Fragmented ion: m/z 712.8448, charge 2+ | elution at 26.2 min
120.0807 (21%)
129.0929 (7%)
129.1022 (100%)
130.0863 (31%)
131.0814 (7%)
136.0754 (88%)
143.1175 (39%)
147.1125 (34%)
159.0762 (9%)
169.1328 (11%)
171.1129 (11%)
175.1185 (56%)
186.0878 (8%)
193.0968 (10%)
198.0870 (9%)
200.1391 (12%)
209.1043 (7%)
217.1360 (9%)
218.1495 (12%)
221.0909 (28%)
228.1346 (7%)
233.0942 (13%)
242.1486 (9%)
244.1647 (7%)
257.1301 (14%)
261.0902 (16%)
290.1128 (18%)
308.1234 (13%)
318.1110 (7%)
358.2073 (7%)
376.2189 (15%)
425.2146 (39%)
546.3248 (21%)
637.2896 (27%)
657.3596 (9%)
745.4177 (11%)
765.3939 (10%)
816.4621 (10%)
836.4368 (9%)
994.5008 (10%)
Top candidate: YGSADNAAQGLGTAK isolated at M+1 90%
Modified residues: none; Molecular formula: C59H94N18O23; Intensity explained: 55%; Backbone bonds with an ion: 8 of 14; Precursor neutral mass: 1423.675 Da (M+1 peak)
Interpreted peaks: 129.1022: y1-H2O; 136.0754: imm Y; 147.1125: y1; 130.0863: y1-NH3; 221.0909: b2; 546.3248: y6; 290.1128: b3-H2O; 376.2189: y4; 308.1234: b3; 200.1391: y2-H2O; 218.1495: y2; 745.4177: y8; 193.0968: a2; 816.4621: y9; 657.3596: y7-NH3; 358.2073: y4-H2O; 228.1346: int(GLG)

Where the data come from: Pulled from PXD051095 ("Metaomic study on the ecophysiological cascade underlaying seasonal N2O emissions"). Bead-beating in TEAB/NaDOC/B-PER, TCA precipitation, urea, DTT/IAA, trypsin digestion, HLB SPE; nanoLC C18 150-min gradient on Q Exactive Plus, DDA top10 HCD. Proteins were proteolysed with trypsin. Acquired on Q Exactive Plus with HCD.